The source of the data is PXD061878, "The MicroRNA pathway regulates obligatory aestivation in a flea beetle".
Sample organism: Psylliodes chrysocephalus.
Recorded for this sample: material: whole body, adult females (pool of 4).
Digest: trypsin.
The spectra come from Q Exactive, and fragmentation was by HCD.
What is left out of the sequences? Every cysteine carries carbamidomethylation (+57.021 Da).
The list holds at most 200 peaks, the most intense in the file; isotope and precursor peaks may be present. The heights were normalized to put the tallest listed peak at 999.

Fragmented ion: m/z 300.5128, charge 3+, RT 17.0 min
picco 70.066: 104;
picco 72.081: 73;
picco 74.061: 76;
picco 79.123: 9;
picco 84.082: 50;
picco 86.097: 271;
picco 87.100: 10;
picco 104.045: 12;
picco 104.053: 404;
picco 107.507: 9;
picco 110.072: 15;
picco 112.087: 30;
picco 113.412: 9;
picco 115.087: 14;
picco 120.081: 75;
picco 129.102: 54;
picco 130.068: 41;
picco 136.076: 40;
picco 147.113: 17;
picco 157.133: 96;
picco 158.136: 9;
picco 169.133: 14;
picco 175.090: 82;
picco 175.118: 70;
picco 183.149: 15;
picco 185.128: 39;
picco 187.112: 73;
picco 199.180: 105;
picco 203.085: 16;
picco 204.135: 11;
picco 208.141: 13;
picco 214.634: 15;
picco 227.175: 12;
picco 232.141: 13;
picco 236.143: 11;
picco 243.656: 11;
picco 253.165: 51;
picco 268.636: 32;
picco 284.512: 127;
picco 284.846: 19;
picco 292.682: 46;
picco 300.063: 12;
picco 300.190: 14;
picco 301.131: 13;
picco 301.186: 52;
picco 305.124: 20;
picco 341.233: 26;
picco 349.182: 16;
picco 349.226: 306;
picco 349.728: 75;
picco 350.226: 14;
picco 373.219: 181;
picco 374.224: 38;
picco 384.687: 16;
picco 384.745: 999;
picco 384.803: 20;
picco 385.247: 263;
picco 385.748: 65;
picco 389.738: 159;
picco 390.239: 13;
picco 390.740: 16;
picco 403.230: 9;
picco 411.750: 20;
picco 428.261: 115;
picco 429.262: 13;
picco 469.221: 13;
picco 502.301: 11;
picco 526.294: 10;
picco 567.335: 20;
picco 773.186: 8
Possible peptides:
#1 MAIRPVGR | almost certain
Modified residues: none; Elemental formula: C38H70N14O9S; Monoisotopic mass: 898.5171 Da; Backbone bonds with an ion: 6 of 7; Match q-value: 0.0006; Order not shown by the fragments: P5-V6
Marked peaks: 70.066: imm. P, 72.081: imm. V, 86.097: imm. L/I, 87.100: imm. L/I isotope, 104.053: imm. M, 112.087: imm. R-NH3, 157.133: internal AI-CO, 158.136: internal AI-CO isotope, 175.090: a2, 175.118: y1, 185.128: internal AI, 203.085: b2, 214.634: y4(2+), 232.141: y2, 292.682: y5(2+), 349.226: y6(2+), 349.728: y6(2+) isotope, 384.745: y7(2+), 385.247: y7(2+) isotope, 385.748: y7(2+) 2nd isotope, 428.261: y4, 429.262: y4 isotope, 567.335: y5-NH3